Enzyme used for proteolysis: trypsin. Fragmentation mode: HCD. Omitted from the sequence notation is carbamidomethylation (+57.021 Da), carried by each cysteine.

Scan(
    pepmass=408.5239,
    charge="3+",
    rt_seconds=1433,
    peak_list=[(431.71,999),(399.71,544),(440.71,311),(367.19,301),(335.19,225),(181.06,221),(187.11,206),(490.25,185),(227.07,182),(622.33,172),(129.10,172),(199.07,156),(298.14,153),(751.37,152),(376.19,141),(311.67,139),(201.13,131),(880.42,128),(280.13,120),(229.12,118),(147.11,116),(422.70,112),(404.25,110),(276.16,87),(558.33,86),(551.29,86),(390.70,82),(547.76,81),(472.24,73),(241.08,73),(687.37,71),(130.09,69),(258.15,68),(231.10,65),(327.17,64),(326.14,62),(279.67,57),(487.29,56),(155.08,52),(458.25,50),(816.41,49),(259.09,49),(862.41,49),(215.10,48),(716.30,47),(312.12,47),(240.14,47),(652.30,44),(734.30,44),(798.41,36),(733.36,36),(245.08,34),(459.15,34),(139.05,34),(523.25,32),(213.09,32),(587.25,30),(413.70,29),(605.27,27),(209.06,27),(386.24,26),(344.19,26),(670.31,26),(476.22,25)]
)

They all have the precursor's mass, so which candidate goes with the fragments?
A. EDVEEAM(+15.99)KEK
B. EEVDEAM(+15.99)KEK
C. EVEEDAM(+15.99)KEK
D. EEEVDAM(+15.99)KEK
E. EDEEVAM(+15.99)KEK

Candidate A. Matched b and y ions stand at 13 for A, 10 for B, 8 for C, 8 for D and 9 for E.

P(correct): 99%
Fragment matches: 147.11 = y1, 276.16 = y2, 404.25 = y3, 551.29 = y4, 622.33 = y5, 311.67 = y5^2, 751.37 = y6, 376.19 = y6^2, 880.42 = y7, 440.71 = y7^2, 490.25 = y8^2, 327.17 = y8^3, 547.76 = y9^2, 245.08 = b2, 129.10 = y1-H2O, 130.09 = y1-NH3, 258.15 = y2-H2O, 386.24 = y3-H2O, 487.29 = y4-CH4SO, 558.33 = y5-CH4SO, 279.67 = y5-CH4SO^2, 687.37 = y6-CH4SO, 733.36 = y6-H2O, 344.19 = y6-CH4SO^2, 367.19 = y6-H2O^2, 816.41 = y7-CH4SO, 862.41 = y7-H2O, 431.71 = y7-H2O^2, 458.25 = y8-CH4SO^2, 227.07 = b2-H2O, 326.14 = b3-H2O, 187.11 = internal-DV-CO, 201.13 = internal-VE-CO, 215.10 = internal-DV, 229.12 = internal-VE, 231.10 = internal-EE-CO, 241.08 = internal-EE-H2O, 259.09 = internal-EE, 476.22 = internal-EAM(+15.99)K